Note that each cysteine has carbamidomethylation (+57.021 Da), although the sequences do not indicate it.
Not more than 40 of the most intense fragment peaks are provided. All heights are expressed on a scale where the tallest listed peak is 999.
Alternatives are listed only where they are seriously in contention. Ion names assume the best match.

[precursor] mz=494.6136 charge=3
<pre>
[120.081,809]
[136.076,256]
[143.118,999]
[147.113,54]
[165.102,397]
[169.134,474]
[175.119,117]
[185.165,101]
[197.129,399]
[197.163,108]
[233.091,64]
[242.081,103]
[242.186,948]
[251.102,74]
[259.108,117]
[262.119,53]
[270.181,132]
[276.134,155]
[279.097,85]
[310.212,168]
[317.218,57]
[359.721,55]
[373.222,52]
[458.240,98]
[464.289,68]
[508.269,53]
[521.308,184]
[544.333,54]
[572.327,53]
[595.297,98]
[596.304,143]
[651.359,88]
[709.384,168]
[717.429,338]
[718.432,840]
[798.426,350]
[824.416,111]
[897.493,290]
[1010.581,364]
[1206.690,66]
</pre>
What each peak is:
  175.119 y1 +R
  651.359 y5
  798.426 y6 +F
  897.493 y7 +V
  1010.581 y8 +I
  1206.690 y10 +PV
  276.134 b2 +FQ
  373.222 y3-NH3
  259.108 b2-NH3
  310.212 int(PVI)
  120.081 immonium F
Top candidate: FQPVIVFNFSKR
How sure: 99%
Mods: none
Elemental formula: C72H108N18O16
Precursor error: -0.1 ppm
Explained intensity: 28%
Bond coverage: 6 of 11
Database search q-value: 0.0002
Measured neutral mass: 1480.819 Da
Order not fixed by the main ion series: F1-Q2, P3-V4, N8-K11

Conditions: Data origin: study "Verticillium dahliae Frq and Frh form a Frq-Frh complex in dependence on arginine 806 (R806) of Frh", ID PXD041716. The sample was prepared from Verticillium dahliae JR2. The digest was prepared with trypsin. MS/MS acquired on Q Exactive HF. Where isotope peaks gave a fragment's charge, it was converted to its singly charged m/z.